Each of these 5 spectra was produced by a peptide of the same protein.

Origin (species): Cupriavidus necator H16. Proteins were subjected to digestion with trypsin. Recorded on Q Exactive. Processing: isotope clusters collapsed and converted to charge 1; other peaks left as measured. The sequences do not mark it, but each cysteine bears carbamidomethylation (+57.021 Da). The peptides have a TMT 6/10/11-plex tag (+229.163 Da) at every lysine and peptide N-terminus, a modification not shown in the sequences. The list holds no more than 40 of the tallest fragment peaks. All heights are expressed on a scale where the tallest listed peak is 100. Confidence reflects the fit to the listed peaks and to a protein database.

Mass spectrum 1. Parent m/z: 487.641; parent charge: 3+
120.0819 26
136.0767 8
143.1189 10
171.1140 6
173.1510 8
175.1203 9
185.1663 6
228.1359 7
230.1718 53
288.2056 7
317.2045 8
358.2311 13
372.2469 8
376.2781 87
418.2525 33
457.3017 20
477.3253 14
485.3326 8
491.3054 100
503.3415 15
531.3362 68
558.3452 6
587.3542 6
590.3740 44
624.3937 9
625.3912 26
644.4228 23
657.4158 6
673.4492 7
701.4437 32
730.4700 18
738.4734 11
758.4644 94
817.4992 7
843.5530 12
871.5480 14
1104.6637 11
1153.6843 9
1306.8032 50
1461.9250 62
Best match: STLIGGLVDK
Posterior probability: 99%
Fragment annotation:
491.3054 y2
758.4644 b6
376.2781 y1
531.3362 b3
230.1718 tag ion
590.3740 y3
418.2525 b2
701.4437 b5
644.4228 b4
730.4700 a6
503.3415 a3
871.5480 b7
843.5530 a7
143.1189 internal IG-CO
317.2045 b1
228.1359 internal IGG
817.4992 y6
673.4492 a5
171.1140 internal IG

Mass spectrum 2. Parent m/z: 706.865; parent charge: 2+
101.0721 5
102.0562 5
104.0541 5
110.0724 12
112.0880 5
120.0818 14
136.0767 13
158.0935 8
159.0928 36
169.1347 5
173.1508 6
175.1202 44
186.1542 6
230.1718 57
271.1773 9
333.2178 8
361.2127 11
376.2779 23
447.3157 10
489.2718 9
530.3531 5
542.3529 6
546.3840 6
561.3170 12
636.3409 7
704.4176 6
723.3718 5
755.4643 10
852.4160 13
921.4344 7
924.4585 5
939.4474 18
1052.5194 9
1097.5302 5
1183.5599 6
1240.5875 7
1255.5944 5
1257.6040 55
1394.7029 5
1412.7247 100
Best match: MQFSESWLR
Posterior probability: 99%
Fragment annotation:
1412.7247 prec
230.1718 tag ion
175.1202 y1
159.0928 imm(W)
939.4474 b6
120.0818 imm(F)
852.4160 b5
561.3170 y4
361.2127 b1
271.1773 y2-NH3
1052.5194 y8
489.2718 b2
158.0935 y1-NH3
333.2178 a1
636.3409 b3
921.4344 b6-H2O
723.3718 b4
102.0562 imm(E)
924.4585 y7
112.0880 imm(R-NH3)
101.0721 imm(Q)
104.0541 imm(M)

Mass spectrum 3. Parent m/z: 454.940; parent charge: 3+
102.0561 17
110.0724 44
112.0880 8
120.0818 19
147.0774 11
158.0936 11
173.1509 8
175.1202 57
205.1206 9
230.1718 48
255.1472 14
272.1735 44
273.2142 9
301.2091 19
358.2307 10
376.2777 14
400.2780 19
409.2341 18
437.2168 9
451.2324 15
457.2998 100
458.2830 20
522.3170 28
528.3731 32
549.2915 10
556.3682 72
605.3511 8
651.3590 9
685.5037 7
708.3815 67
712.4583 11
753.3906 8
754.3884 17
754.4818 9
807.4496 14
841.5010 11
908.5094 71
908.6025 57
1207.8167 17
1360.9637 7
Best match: AVGVVGELHPR
Posterior probability: 99%
Fragment annotation:
457.2998 b3
556.3682 b4
708.3815 y6
175.1202 y1
230.1718 tag ion
272.1735 y2
110.0724 imm(H)
528.3731 a4
522.3170 y4
400.2780 b2
301.2091 b1
409.2341 y3
102.0561 imm(E)
255.1472 y2-NH3
807.4496 y7
841.5010 b7
158.0936 y1-NH3
712.4583 b6
273.2142 a1
651.3590 y5
205.1206 y3²⁺
437.2168 internal GELH
112.0880 imm(R-NH3)

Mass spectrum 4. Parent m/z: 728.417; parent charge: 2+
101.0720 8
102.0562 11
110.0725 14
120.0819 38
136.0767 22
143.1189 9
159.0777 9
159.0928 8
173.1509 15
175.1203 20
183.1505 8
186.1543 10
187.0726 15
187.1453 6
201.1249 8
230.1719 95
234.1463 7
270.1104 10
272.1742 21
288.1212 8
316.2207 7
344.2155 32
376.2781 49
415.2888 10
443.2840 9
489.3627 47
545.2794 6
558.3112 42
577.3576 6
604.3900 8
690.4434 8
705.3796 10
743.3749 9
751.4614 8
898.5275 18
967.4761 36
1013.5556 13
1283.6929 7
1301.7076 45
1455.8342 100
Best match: NVDFFDIK
Posterior probability: 99%
Fragment annotation:
1455.8342 prec
230.1719 tag ion
376.2781 y1
489.3627 y2
558.3112 b3
120.0819 imm(F)
967.4761 b6
344.2155 b1
898.5275 y5
1013.5556 y6
705.3796 b4
415.2888 a2
443.2840 b2
604.3900 y3
751.4614 y4
316.2207 a1

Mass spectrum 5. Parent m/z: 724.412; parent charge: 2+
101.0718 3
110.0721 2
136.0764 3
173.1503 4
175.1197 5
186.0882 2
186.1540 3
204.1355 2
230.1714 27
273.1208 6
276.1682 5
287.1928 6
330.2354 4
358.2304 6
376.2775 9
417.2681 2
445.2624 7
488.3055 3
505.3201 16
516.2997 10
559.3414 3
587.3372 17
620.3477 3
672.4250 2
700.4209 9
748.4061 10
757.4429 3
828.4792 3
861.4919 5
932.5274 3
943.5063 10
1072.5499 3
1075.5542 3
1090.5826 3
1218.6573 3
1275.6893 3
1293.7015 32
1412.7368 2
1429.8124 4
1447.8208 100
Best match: GASAAIGADEK
Posterior probability: 99%
Fragment annotation:
1447.8208 prec
230.1714 tag ion
587.3372 b5
505.3201 y2
748.4061 y5
516.2997 b4
943.5063 b9
376.2775 y1
700.4209 b6
445.2624 b3
287.1928 b1
358.2304 b2
861.4919 y6
330.2354 a2
932.5274 y7
488.3055 a4
757.4429 b7
828.4792 b8
559.3414 a5
1072.5499 b10
620.3477 y3
417.2681 a3
672.4250 a6

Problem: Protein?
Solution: Phenylalanine--tRNA ligase beta subunit (pheT, Q0KBY8).

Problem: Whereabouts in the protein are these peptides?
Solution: MQFSESWLR (1-9), STLIGGLVDK (555-564), NVDFFDIK (626-633), AVGVVGELHPR (669-679), GASAAIGADEK (764-774).

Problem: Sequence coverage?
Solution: The sequence coverage is 49 of 815 residues, equal to 6%.